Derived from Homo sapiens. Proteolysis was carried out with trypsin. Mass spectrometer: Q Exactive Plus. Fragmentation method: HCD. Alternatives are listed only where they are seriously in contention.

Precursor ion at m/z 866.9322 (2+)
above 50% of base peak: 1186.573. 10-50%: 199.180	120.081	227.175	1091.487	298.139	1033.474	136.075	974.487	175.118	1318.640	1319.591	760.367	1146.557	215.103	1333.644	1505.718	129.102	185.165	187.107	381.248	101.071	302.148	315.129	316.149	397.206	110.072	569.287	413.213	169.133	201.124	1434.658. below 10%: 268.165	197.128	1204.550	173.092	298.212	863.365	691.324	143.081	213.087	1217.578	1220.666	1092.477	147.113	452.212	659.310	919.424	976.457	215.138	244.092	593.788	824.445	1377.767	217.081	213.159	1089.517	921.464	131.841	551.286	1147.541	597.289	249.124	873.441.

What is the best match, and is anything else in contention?
DVTVTAIGIGDMFHEK
P(correct): 99%

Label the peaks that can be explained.
110.072,Imm-H
120.081,Imm-F
129.102,y(1)-H2O
147.113,y(1)
187.107,a(2)
215.103,b(2)
298.139,b(3)-H2O
316.149,b(3)
397.206,b(4)-H2O
413.213,y(3)
569.287,b(6)-H2O
691.324,y(5)
863.365,y(7)
976.457,y(8)
1033.474,y(9)
1146.557,y(10)
1217.578,y(11)
1318.640,y(12)
Likely also present: LIATFPDTLTYSAYR (2+), giving y(1) 175.118, b(2) 227.175, b(3) 298.212, y(5) 659.310, y(7) 873.441, y(8) 974.487, y(9) 1089.517, y(10) 1186.573, y(11) 1333.644, y(13) 1505.718